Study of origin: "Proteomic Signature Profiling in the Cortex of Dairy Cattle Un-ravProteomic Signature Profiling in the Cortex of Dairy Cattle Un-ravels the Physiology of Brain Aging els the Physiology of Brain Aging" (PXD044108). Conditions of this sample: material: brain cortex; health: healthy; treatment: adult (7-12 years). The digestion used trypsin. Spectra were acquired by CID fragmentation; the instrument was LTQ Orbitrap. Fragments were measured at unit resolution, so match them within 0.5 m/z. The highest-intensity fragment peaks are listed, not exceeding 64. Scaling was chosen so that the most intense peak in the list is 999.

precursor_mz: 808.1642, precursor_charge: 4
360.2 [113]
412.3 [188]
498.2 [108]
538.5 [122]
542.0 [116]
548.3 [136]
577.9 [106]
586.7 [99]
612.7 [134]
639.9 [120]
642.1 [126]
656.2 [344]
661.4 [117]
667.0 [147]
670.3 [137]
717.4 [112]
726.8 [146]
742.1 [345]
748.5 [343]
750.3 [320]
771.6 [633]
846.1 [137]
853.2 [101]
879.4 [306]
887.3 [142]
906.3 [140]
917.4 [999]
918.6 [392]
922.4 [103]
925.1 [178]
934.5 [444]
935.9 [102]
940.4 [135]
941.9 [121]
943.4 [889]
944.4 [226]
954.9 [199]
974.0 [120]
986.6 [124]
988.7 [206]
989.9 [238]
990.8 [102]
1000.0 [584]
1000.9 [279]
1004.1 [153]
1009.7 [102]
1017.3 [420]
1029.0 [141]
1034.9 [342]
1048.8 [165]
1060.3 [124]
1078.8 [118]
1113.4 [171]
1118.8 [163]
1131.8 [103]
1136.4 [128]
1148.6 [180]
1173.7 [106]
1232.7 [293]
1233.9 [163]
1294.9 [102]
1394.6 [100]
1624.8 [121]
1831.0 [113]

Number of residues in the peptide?
The peptide has 28 residues.

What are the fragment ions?
  412.3 y_4
  656.2 y_6 +LM
  771.6 y_7 +D
  1118.8 y_10 +EAF
  1232.7 y_11 +N
  917.4 y_16^2
  1017.3 y_18^2 +SL
  1136.4 y_20^2 +TH
  1034.9 y_27^3
  548.3 b_14^3
  879.4 b_15^2 +D
  586.7 b_15^3
  943.4 b_16^2 +Q
  1000.0 b_17^2 +I
  667.0 b_17^3
  940.4 b_24^3
  1009.7 b_26^3 +HA

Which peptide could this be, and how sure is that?
* KIKVDEFVTHSLPFDQINEAFDLMHAGK: high, 99%